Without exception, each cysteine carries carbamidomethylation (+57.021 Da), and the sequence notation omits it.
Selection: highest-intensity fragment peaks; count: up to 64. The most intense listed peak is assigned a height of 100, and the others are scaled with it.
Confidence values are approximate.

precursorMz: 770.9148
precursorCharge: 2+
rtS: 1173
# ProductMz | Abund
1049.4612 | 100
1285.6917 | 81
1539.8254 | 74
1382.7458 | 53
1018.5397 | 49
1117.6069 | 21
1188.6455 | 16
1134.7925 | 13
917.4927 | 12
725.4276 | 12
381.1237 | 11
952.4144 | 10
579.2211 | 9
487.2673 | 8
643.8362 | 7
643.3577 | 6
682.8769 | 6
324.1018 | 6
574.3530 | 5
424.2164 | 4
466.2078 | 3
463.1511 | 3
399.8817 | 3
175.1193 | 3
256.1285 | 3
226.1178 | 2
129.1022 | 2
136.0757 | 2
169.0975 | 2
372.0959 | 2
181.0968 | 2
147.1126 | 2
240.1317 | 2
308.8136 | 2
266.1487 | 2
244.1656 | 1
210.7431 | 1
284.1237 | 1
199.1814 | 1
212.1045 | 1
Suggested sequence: TGPPAVTVEDADKLK
Match probability: 0.99
Modifications: none; Molecular formula: C67H113N17O24; Calculated monoisotopic mass: 1539.8144 Da; Precursor mass error: +0.4 ppm; Explained intensity: 49%; From protein: Protein disulfide-isomerase (PDI, O48949); Position in protein: 156-170; Protein's organism: Chlamydomonas reinhardtii; Observed mass: 1539.815 Da; Residues whose order the peaks leave open: T1-G2, V8-D10, A11-L14
Labelled peaks:
1285.6917	y12
1382.7458	y13
1018.5397	y9
1117.6069	y10
1188.6455	y11
917.4927	y8
643.3577	y12^2+
682.8769	y13-H2O^2+
574.3530	y5
424.2164	b5
256.1285	b3
129.1022	y1-H2O
169.0975	internal PA
147.1126	y1
266.1487	internal PPA

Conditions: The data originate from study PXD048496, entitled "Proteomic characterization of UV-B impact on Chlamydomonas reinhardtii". Origin (species): Chlamydomonas reinhardtii. Proteins were proteolysed with trypsin. The instrument used was Q Exactive HF.